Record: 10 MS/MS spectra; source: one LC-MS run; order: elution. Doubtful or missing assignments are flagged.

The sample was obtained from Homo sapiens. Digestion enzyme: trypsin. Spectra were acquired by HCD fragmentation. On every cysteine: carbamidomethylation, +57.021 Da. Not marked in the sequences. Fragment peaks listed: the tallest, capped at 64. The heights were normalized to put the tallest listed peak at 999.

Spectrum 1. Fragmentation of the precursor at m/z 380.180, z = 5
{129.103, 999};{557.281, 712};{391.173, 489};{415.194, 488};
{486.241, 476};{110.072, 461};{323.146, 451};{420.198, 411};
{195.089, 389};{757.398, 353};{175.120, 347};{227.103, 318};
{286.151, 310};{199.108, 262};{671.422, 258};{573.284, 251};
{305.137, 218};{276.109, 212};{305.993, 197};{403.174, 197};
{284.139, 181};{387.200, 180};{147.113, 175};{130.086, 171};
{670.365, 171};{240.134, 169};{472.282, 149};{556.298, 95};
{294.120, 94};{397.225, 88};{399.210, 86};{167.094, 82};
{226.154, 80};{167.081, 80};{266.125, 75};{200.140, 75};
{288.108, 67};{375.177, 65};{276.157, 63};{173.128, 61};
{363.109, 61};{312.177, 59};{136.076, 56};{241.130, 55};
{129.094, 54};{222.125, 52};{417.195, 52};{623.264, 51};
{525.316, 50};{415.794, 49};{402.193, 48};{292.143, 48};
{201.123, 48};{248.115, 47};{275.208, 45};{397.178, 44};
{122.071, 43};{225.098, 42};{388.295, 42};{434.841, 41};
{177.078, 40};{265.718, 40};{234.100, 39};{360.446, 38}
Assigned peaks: 175.120 y1 | 312.177 y2 | 399.210 y3 | 486.241 y4 | 557.281 y5 | 670.365 y6 | 757.398 y7 | 195.089 b2 | 323.146 b3 | 420.198 b4 | 177.078 b2-H2O | 305.137 b3-H2O | 402.193 b4-H2O | 403.174 b4-NH3 | 167.094 a2 | 173.128 SL-CO internal | 199.108 PE-CO internal | 201.123 SL internal | 225.098 HS internal | 227.103 PE internal | 266.125 HQ internal | 623.264 PEMAGH internal | 110.072 imm(H)
Possible identities: {"GHQPPPEMAGHSLASSHR isolated at M+1": "fairly high, 90%"}
Monoisotopic mass: 1894.8857 Da
Residues the ladder does not order: G1-H2, P5-H11

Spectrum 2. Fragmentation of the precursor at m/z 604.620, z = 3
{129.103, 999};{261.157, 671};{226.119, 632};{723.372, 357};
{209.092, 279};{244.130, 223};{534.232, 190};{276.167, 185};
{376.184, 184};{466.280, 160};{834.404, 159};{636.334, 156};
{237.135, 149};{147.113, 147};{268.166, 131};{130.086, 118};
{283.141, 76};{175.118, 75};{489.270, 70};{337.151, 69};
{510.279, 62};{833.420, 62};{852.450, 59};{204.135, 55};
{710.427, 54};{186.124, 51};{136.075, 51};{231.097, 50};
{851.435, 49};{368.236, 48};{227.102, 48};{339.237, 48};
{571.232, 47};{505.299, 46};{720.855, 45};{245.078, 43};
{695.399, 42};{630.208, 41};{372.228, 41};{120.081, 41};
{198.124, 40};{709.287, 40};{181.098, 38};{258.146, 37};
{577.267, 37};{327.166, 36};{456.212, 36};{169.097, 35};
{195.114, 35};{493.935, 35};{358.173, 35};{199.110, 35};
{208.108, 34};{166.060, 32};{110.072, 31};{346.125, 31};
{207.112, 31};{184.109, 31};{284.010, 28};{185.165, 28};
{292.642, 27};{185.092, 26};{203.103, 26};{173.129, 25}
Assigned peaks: 147.113 y1 | 204.135 y2 | 261.157 y3 | 376.184 y4 | 489.270 y5 | 636.334 y6 | 723.372 y7 | 851.435 y8 | 244.130 b2 | 129.103 y1-H2O | 130.086 y1-NH3 | 186.124 y2-H2O | 358.173 y4-H2O | 833.420 y8-H2O | 834.404 y8-NH3 | 226.119 b2-H2O | 227.102 b2-NH3 | 327.166 b3-H2O | 456.212 b4-H2O | 571.232 b5-H2O | 203.103 TE-CO internal | 231.097 TE internal | 245.078 ED internal | 346.125 TED internal | 120.081 imm(F)
Possible identities: {"DKTEDENKQSFLDGGK isolated at M+1": "fairly high, 85%"}
Monoisotopic mass: 1809.8381 Da
Residues the ladder does not order: D1-K2, T3-K8

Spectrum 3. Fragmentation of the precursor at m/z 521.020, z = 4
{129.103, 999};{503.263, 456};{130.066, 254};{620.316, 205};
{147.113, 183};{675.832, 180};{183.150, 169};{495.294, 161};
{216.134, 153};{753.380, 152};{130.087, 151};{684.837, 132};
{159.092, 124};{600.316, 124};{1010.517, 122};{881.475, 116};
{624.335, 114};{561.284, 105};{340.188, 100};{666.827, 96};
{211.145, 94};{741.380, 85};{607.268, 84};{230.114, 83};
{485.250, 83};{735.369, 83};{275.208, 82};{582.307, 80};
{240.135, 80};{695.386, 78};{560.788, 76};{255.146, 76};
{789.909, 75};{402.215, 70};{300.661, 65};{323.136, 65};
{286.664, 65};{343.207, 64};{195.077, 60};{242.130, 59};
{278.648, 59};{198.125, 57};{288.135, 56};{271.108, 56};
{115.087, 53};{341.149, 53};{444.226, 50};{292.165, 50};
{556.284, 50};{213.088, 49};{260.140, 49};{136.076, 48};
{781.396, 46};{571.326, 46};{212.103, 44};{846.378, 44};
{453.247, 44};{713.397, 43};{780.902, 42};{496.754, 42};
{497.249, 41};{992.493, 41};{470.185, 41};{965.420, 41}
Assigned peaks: 147.113 y1 | 275.208 y2 | 495.294 y4 | 624.335 y5 | 753.380 y6 | 881.475 y7 | 1010.517 y8 | 620.316 y10^2 | 684.837 y11^2 | 741.380 y12^2 | 789.909 y13^2 | 216.134 b2 | 402.215 b3 | 503.263 b4 | 600.316 b5 | 300.661 b5^2 | 713.397 b6 | 129.103 y1-H2O | 130.087 y1-NH3 | 735.369 y6-H2O | 496.754 y8-H2O^2 | 497.249 y8-NH3^2 | 560.788 y9-H2O^2 | 561.284 y9-NH3^2 | 675.832 y11-H2O^2 | 780.902 y13-H2O^2 | 781.396 y13-NH3^2 | 198.125 b2-H2O | 485.250 b4-H2O | 582.307 b5-H2O | 695.386 b6-H2O | 183.150 PL-CO internal | 211.145 PL internal | 212.103 TQ-H2O internal | 230.114 TQ internal | 260.140 WT-CO internal | 288.135 WT internal | 292.165 YK internal | 340.188 PLE internal | 136.076 imm(Y) | 159.092 imm(W)
Possible identities: {"SKWTPLETQEKEEGYKK": "high, 99%"}
Monoisotopic mass: 2080.0477 Da
Residues the ladder does not order: S1-K2, T8-Q9, G14-Y15

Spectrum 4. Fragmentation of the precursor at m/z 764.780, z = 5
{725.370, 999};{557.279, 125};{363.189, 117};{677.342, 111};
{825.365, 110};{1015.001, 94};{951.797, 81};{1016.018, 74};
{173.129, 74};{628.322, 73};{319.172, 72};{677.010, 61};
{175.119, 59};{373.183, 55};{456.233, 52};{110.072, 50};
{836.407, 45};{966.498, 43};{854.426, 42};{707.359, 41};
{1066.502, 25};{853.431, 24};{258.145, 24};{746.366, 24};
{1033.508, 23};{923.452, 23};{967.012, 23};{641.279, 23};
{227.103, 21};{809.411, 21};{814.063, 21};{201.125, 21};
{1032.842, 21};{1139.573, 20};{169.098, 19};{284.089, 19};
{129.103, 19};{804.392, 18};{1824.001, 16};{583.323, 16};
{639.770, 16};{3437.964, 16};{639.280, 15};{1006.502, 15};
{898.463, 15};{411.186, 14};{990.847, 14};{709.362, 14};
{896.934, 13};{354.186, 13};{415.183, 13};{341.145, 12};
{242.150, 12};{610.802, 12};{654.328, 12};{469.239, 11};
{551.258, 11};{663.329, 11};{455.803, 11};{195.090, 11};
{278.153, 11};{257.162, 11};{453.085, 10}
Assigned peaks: 175.119 y1 | 319.172 y3 | 456.233 y4 | 557.279 y5 | 628.322 y6 | 725.370 y7 | 363.189 y7^2 | 853.431 y8 | 966.498 y9 | 373.183 b3 | 583.323 b5 | 809.411 b7 | 923.452 b8 | 1015.001 b17^2 | 677.010 b17^3 | 709.362 b18^3 | 951.797 b25^3 | 707.359 y7-H2O | 354.186 y7-H2O^2 | 836.407 y8-NH3 | 746.366 y14-H2O^2 | 1006.502 b17-NH3^2 | 169.098 PA internal | 195.090 HG internal | 227.103 PE internal | 242.150 LQ internal | 341.145 PEN internal | 411.186 PSPE internal | 415.183 IEGD internal | 551.258 PATHGS internal | 641.279 PEIEGD internal | 110.072 imm(H) | 677.342 b17^3+i
Possible identities: {"TDRPLPENPYHSRPRPDPSPEIEGDLQPATHGSR isolated at M+1": "fairly high, 90%"}
Monoisotopic mass: 3817.8521 Da
Residues the ladder does not order: T1-R3, P4-L5, P6-E7, P9-D17, S19-D25, G32-S33

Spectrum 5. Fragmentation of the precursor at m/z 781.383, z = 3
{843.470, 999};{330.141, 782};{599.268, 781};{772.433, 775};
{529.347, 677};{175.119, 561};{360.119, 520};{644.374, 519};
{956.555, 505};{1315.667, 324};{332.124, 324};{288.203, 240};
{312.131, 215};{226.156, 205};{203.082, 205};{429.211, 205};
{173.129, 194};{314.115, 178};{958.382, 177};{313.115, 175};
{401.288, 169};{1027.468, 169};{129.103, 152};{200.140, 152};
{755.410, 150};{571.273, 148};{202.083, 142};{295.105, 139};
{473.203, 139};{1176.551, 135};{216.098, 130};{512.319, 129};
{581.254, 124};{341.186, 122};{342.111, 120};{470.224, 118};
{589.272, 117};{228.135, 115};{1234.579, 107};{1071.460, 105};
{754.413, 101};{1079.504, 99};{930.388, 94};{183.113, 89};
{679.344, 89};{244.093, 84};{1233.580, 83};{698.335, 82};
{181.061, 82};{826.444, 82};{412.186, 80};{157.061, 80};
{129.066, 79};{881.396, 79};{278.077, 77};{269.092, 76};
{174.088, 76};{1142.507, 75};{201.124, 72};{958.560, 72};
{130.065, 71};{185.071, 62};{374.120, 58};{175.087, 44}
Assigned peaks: 175.119 y1 | 288.203 y2 | 401.288 y3 | 529.347 y4 | 644.374 y5 | 772.433 y6 | 843.470 y7 | 956.555 y8 | 1071.460 b9 | 512.319 y4-NH3 | 755.410 y6-NH3 | 826.444 y7-NH3 | 313.115 b3-H2O | 412.186 b4-H2O | 200.140 QV-CO internal | 216.098 SQ internal | 228.135 QV internal | 244.093 QD internal | 374.120 DEE internal | 429.211 WEL internal
Possible identities: {"N(deam)SQVPK(carb)DEEWELAQDQLIR": "low, 40%", "(carb)-N(deam)SQVPKDEEWELAQDQLIR": "low, 40%", "(carb)-NSQ(deam)VPKDEEWELAQDQLIR": "very low, 20%"}

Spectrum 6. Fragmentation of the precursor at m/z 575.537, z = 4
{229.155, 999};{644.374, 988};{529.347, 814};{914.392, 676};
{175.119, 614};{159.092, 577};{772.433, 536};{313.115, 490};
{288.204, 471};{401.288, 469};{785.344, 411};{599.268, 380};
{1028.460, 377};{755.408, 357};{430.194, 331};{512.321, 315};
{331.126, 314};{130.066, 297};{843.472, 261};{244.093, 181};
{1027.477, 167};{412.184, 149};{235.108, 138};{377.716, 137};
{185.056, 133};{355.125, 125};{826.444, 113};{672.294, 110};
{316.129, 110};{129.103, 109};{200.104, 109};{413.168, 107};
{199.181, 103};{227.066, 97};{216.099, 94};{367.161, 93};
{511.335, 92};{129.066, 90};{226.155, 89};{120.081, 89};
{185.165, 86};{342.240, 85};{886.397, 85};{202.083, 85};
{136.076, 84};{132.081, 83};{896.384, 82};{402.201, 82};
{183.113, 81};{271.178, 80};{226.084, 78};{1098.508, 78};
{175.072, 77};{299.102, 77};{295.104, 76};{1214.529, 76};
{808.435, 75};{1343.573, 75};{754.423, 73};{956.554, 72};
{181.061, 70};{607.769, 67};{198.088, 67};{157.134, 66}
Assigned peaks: 175.119 y1 | 288.204 y2 | 401.288 y3 | 529.347 y4 | 644.374 y5 | 772.433 y6 | 843.472 y7 | 956.554 y8 | 331.126 b3 | 430.194 b4 | 1028.460 b9 | 1214.529 b10 | 607.769 b10^2 | 1343.573 b11 | 672.294 b11^2 | 271.178 y2-NH3 | 511.335 y4-H2O | 512.321 y4-NH3 | 754.423 y6-H2O | 755.408 y6-NH3 | 377.716 y6-H2O^2 | 826.444 y7-NH3 | 185.056 b2-H2O | 313.115 b3-H2O | 412.184 b4-H2O | 413.168 b4-NH3 | 175.072 a2 | 402.201 a4 | 198.088 SQ-H2O internal | 200.104 AQ internal | 216.099 SQ internal | 226.155 PK internal | 244.093 QD internal | 316.129 EW internal | 599.268 PKDEE internal | 785.344 PKDEEW internal | 159.092 imm(W)
Possible identities: {"N(deam)SQVPKDEEWELAQDQLIR": "low, 50%", "NSQ(deam)VPKDEEWELAQDQLIR": "low, 45%"}

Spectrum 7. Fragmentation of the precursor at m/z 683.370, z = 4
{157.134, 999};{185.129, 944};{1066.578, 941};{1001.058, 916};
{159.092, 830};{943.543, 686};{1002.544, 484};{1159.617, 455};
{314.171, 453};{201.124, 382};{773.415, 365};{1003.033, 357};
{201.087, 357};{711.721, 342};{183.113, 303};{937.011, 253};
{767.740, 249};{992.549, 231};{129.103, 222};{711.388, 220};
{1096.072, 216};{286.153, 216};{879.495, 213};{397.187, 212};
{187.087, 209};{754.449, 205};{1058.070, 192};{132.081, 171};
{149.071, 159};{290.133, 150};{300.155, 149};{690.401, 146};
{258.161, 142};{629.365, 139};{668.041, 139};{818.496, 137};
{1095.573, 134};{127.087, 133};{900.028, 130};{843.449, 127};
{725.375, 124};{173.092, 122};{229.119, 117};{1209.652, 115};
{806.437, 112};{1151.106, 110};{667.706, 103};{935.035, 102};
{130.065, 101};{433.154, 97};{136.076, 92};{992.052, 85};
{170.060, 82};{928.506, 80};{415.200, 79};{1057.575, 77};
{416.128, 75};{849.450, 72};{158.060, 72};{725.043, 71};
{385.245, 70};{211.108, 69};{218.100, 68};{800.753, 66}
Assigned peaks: 690.401 y11^2 | 754.449 y12^2 | 818.496 y13^2 | 900.028 y14^2 | 943.543 y15^2 | 629.365 y15^3 | 1001.058 y16^2 | 667.706 y16^3 | 1066.578 y17^2 | 711.388 y17^3 | 1159.617 y18^2 | 773.415 y18^3 | 806.437 y19^3 | 849.450 y20^3 | 185.129 b2 | 314.171 b3 | 129.103 y1-H2O | 201.124 y2-NH3 | 935.035 y15-NH3^2 | 992.052 y16-H2O^2 | 992.549 y16-NH3^2 | 1057.575 y17-H2O^2 | 1058.070 y17-NH3^2 | 1151.106 y18-NH3^2 | 157.134 a2 | 173.092 AE-CO internal | 201.087 AE internal | 211.108 EV-H2O internal | 229.119 EV internal | 258.161 VW-CO internal | 286.153 VW internal | 300.155 AEV internal | 397.187 EVW-H2O internal | 415.200 EVW internal | 433.154 WMD internal | 136.076 imm(Y) | 159.092 imm(W) | 668.041 y16^3+i | 711.721 y17^3+i
Possible identities: {"LAEVWMDSYKKIFYRRNLQAAK": "fairly high, 90%"}
Monoisotopic mass: 2729.4476 Da
Residues the ladder does not order: L1-A2, I12-K22

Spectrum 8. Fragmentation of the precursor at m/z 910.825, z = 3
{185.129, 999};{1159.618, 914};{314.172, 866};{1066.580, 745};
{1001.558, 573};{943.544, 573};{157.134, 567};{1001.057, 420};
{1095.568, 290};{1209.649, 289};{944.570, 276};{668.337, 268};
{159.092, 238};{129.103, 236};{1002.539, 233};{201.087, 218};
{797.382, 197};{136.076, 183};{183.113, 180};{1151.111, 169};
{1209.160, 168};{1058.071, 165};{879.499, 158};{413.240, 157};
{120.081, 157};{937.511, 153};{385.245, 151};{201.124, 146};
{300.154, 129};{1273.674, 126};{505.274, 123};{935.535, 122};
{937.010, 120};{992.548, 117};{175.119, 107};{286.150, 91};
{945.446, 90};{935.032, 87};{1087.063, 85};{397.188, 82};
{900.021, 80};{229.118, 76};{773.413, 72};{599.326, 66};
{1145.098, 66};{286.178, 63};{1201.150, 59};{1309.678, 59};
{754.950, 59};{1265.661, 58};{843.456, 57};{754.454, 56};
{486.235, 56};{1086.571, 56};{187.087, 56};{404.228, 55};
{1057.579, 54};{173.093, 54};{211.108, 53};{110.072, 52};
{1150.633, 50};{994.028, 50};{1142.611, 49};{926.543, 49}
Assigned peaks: 754.454 y12^2 | 900.021 y14^2 | 943.544 y15^2 | 1001.057 y16^2 | 1066.580 y17^2 | 1159.618 y18^2 | 1209.160 y19^2 | 1273.674 y20^2 | 185.129 b2 | 314.172 b3 | 413.240 b4 | 599.326 b5 | 129.103 y1-H2O | 201.124 y2-NH3 | 935.032 y15-NH3^2 | 992.548 y16-NH3^2 | 1057.579 y17-H2O^2 | 1058.071 y17-NH3^2 | 1151.111 y18-NH3^2 | 157.134 a2 | 286.178 a3 | 385.245 a4 | 173.093 AE-CO internal | 201.087 AE internal | 211.108 EV-H2O internal | 229.118 EV internal | 300.154 AEV internal | 486.235 AEVW internal | 120.081 imm(F) | 136.076 imm(Y) | 159.092 imm(W) | 754.950 y12^2+i | 935.535 y15-NH3^2+i | 1001.558 y16^2+i
Possible identities: {"LAEVWMDSYKKIFYRRNLQAAK": "fairly high, 90%"}
Monoisotopic mass: 2729.4476 Da
Residues the ladder does not order: L1-A2, Y9-K10, K11-K22

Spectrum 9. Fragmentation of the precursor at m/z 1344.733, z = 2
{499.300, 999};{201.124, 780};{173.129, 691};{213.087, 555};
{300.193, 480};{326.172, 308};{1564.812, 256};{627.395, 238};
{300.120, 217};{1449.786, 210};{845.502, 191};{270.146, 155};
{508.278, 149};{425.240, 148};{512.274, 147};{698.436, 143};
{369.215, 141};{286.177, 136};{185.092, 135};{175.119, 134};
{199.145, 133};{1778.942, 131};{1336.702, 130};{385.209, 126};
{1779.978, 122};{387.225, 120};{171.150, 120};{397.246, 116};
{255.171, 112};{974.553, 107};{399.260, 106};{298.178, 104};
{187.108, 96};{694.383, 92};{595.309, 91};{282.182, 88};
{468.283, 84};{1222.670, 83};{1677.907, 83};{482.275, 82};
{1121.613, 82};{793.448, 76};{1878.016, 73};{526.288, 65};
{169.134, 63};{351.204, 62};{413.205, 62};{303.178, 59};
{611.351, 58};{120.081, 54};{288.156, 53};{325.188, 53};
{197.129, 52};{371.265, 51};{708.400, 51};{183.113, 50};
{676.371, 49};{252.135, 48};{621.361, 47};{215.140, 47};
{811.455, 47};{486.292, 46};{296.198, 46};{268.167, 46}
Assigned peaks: 175.119 y1 | 303.178 y2 | 499.300 y4 | 627.395 y5 | 698.436 y6 | 845.502 y7 | 974.553 y8 | 1121.613 y9 | 1222.670 y10 | 1336.702 y11 | 1449.786 y12 | 1564.812 y13 | 1677.907 y14 | 1778.942 y15 | 1878.016 y16 | 201.124 b2 | 300.193 b3 | 399.260 b4 | 486.292 b5 | 811.455 b8 | 482.275 y4-NH3 | 183.113 b2-H2O | 282.182 b3-H2O | 468.283 b5-H2O | 793.448 b8-H2O | 173.129 a2 | 371.265 a4 | 169.134 PV-CO internal | 171.150 VV-CO internal | 185.092 SP internal | 187.108 VS internal | 197.129 PV internal | 199.145 VV internal | 213.087 PD internal | 215.140 TI internal | 268.167 VVS-H2O internal | 286.177 VVS internal | 300.120 SPD internal | 325.188 PVQ internal | 326.172 PDI internal | 413.205 SPDI internal | 425.240 PDIV internal | 526.288 PDIVT internal | 120.081 imm(F)
Possible identities: {"TVVVSPDIVTIDLNTFEFAKPVQR": "high, 99%"}
Monoisotopic mass: 2687.4534 Da
Residues the ladder does not order: T1-V2, P6-I8, P21-V22

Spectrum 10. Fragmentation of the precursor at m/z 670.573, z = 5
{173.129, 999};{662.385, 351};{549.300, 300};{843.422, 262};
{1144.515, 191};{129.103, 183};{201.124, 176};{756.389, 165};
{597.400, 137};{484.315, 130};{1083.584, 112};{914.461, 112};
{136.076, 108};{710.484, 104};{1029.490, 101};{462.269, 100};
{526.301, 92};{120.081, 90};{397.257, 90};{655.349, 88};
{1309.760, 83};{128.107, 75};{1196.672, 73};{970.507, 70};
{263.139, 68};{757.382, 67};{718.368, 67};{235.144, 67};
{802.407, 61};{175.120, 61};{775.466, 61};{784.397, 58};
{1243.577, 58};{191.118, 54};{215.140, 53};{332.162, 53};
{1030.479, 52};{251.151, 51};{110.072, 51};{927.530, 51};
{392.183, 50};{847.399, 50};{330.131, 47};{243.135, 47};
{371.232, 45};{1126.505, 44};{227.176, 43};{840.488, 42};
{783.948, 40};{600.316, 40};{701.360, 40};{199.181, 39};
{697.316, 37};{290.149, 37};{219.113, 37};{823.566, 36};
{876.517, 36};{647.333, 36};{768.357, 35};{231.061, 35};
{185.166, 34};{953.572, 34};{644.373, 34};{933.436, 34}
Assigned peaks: 397.257 y3 | 526.301 y4 | 655.349 y5 | 756.389 y6 | 843.422 y7 | 914.461 y8 | 1029.490 y9 | 1144.515 y10 | 1243.577 y11 | 201.124 b2 | 129.103 y1-H2O | 1126.505 y10-H2O | 173.129 a2 | 199.181 IL-CO internal | 215.140 EI-CO internal | 227.176 IL internal | 231.061 DD internal | 235.144 VY-CO internal | 243.135 EI internal | 251.151 LH internal | 263.139 VY internal | 330.131 VDD internal | 371.232 LKE internal | 484.315 LLKE internal | 110.072 imm(H) | 136.076 imm(Y)
Possible identities: {"TVYSVLHTTPAILLKEIILVDDASTEEHLK": "fairly high, 90%"}
Monoisotopic mass: 3347.8228 Da
Residues the ladder does not order: T1-V2, Y3-L19, H28-K30